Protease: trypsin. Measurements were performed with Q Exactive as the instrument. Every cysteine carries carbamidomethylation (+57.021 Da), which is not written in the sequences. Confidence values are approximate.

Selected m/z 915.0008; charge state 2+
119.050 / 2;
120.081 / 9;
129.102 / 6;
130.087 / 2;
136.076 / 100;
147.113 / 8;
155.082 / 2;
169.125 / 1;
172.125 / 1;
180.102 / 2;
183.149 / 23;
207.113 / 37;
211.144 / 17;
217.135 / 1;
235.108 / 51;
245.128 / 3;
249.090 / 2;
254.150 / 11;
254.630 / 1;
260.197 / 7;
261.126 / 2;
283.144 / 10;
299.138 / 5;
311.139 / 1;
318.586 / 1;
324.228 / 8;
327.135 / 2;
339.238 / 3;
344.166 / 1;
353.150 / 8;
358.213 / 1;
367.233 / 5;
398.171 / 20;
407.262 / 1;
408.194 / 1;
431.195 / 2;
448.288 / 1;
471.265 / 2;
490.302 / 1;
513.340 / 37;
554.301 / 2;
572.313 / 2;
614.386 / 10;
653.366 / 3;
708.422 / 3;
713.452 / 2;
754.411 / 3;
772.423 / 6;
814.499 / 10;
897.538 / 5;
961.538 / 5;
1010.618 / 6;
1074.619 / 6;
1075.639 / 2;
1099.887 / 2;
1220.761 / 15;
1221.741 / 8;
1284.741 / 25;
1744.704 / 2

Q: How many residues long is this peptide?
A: The peptide has 16 residues.

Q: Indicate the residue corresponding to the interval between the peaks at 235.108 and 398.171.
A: They sit 163.063 apart, and that matches tyrosine (Y) (residue mass 163.063).

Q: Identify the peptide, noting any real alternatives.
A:
* AYYFPIIM[+15.9949]TVTPGVIK	99%

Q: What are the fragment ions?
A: immonium Y at 136.076, b2 at 235.108, y5 at 513.340, a2 at 207.113, int PI-CO at 183.149, b3 at 398.171, int PI at 211.144, y12-CH4SO at 1220.761, int PGV at 254.150, int YF-CO at 283.144, y8 at 814.499, y6 at 614.386, immonium F at 120.081, y1 at 147.113, int PII at 324.228, y2 at 260.197, y10 at 1074.619, y10-CH4SO at 1010.618, y1-H2O at 129.102, y9-CH4SO at 897.538, y9 at 961.538, int PGVI at 367.233, int YY-CO at 299.138, int FP at 245.128, int PIIM[+15.9949] at 471.265, int PG at 155.082, y1-NH3 at 130.087, int PIIM[+15.9949]T at 572.313, int YY at 327.135, int IM[+15.9949] at 261.126, int M[+15.9949]T at 249.090, y7 at 713.452, int YF at 311.139, int FPI at 358.213, int FP-CO at 217.135, int YFP at 408.194

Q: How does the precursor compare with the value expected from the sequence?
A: Since the calculated m/z is 914.9995, the error works out to +1.4 ppm.